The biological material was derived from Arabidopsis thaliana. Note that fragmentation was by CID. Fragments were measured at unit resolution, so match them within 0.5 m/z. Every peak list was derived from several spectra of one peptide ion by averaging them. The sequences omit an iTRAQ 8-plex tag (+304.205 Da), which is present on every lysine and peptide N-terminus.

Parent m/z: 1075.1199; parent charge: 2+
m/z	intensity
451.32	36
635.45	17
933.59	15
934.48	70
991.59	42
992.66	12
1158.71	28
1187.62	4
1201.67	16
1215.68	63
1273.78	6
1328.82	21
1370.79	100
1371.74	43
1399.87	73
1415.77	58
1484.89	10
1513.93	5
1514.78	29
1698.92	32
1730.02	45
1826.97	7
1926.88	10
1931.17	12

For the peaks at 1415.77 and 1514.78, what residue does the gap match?
The step is 99.01; valine (V) has residue mass 99.07 and matches it.

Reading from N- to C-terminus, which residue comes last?
Lysine, written K.

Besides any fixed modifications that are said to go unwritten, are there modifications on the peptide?
No, nothing to report.

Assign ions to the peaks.
451.32 = y1 +K; 635.45 = y3 +AL; 1158.71 = y8; 1215.68 = y9 +G; 1328.82 = y10 +L; 1399.87 = y11 +A; 1730.02 = y14 +SQD; 934.48 = b6; 991.59 = b7 +G; 1201.67 = b9 +PL; 1415.77 = b11 +VD; 1514.78 = b12 +V; 1698.92 = b14 +AL; 992.66 = b7 isotope

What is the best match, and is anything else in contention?
DSQDALGPLVDVALK (0.99)

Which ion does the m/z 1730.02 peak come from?
The ion at m/z 1730.02 is y14, corresponding to the last 14 residues (SQDALGPLVDVALK), charge 1+.

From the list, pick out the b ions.
b6, b7, b9, b11, b12 and b14.

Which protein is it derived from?
Probable phosphoglucomutase, cytoplasmic 2 (At1g70730, Q9SGC1), residues 554 to 568.

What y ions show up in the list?
y1, y3, y8, y9, y10, y11 and y14.